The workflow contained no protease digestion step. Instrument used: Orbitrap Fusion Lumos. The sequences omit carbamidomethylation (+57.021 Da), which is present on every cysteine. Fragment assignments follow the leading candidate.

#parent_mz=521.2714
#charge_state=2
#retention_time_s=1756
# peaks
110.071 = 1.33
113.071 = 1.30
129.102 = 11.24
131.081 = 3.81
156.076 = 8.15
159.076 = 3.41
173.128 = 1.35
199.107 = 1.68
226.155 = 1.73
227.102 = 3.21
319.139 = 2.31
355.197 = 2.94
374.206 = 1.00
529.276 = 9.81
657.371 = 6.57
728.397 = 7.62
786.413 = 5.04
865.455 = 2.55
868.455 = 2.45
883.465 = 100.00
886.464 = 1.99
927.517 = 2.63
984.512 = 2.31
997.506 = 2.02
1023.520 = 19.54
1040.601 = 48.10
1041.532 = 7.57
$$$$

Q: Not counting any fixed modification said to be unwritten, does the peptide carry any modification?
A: Modifications to report: none.

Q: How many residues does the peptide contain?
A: 9 residues long.

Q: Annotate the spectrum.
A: y1+ +H 156.076 | y2+ +Y 319.139 | y4+ +PL 529.276 | y5+ +K 657.371 | y6+ +E 786.413 | y7+ +P 883.465 | y8+ +T 984.512 | b2+ +GT 159.076 | b8+ 886.464 | y7-H2O+ 865.455 | b8-H2O+ 868.455 | a2+ 131.081 | p+ 1041.532 | int(TP) 199.107 | int(KP) 226.155 | int(PE) 227.102 | int(PEK) 355.197 | int(PLY) 374.206 | int(PEKPLY) 728.397 | imm(H) 110.071

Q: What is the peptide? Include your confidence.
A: GTPEKPLYH (prob. 99%)